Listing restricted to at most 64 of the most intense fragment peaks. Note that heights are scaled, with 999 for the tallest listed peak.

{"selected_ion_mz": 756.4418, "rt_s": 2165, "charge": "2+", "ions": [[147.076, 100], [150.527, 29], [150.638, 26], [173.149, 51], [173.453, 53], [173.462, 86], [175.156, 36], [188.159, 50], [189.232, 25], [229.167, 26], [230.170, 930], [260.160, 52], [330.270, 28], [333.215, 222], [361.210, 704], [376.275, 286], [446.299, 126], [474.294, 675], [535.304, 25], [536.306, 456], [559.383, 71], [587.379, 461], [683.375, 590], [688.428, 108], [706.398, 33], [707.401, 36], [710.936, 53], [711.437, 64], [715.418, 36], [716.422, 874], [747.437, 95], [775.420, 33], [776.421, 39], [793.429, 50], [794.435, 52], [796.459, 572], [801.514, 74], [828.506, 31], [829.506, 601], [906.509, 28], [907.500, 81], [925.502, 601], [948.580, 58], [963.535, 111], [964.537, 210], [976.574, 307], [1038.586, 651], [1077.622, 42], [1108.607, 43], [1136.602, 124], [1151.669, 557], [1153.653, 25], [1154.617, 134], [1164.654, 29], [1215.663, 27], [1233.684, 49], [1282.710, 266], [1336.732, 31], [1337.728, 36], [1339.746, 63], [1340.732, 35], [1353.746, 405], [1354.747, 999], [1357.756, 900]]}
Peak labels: 376.275 [y1]; 536.306 [y2]; 683.375 [y3]; 796.459 [y4]; 925.502 [y5]; 1038.586 [y6]; 1151.669 [y7]; 361.210 [b1]; 474.294 [b2]; 587.379 [b3]; 716.422 [b4]; 829.506 [b5]; 976.574 [b6]; 1136.602 [b7]; 333.215 [a1]; 446.299 [a2]; 559.383 [a3]; 688.428 [a4]; 801.514 [a5]; 948.580 [a6]; 1108.607 [a7]; 747.437 [p-H2O(2+)]; 230.170 [tag ion]
Candidates, best first: {"[TMT6plex]-MLLELFC[Carbamidomethyl]K[TMT6plex]": "99%"}
PTMs: a TMT 6/10/11-plex tag on the N-terminus, carbamidomethylation on C7 and a TMT 6/10/11-plex tag on K8; Chemical formula: C64[13C]8H120N12[15N]2O16S2; Calculated monoisotopic mass: 1510.8657 Da; Matched intensity: 67%; Measured neutral mass: 1510.869 Da; Order not fixed by the main ion series: none

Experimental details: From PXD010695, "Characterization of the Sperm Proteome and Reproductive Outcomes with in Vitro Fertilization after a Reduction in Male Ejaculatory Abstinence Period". The origin of the sample is Homo sapiens. Conditions of this sample: material: sperm from semen; clinical group: normal. Proteolysis: trypsin. Mass spectrometer Orbitrap Fusion, fragmentation HCD.